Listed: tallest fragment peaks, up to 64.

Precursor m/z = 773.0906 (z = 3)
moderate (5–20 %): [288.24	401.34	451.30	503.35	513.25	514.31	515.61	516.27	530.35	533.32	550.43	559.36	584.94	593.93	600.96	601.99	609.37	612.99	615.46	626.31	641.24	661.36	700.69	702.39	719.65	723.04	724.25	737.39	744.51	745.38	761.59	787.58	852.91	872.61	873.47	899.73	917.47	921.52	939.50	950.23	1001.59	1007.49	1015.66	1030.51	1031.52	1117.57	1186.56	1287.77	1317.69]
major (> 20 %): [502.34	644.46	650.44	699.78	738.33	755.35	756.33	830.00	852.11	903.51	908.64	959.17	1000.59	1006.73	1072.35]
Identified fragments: [(288.24, "y2"), (401.34, "y3"), (502.34, "y4"), (615.46, "y5"), (744.51, "y6"), (872.61, "y7"), (1000.59, "y8"), (600.96, "y10++"), (1287.77, "y11"), (644.46, "y11++"), (533.32, "b2"), (917.47, "b6"), (1030.51, "b7"), (1117.57, "b8"), (1317.69, "b10"), (787.58, "b12++"), (852.11, "b13++"), (908.64, "b14++"), (959.17, "b15++"), (1015.66, "b16++"), (1072.35, "b17++"), (1186.56, "b9-H2O"), (593.93, "b9-H2O++"), (650.44, "b10-H2O++"), (1006.73, "b16-H2O++"), (950.23, "b15-H2O++ or y17++"), (503.35, "y4 isotope"), (1001.59, "y8 isotope"), (1031.52, "b7 isotope")]
Ranking:
1) (+304.21)-LDPGDDISSLQQEITILR 0.99
Modifications: a TMTpro tag on the N-terminus
Mass error: +0.1 ppm
Share of listed intensity explained: 53%
Bonds covered: 12 of 17
Taxon: Homo sapiens
Neutral mass: 2316.250 Da

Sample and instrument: Species sampled: Homo sapiens. Experimental condition: material: retina (macular punch inferior to fovea); mixed in multiplex: post-mortem interval 12 h and 18 h, 7 donors; fraction: high pH fraction 22% acetonitrile. Digestion of the proteins employed trypsin. Fragmentation by CID; spectra measured on Orbitrap Eclipse. MS2 resolution: low (0.5 m/z tolerance).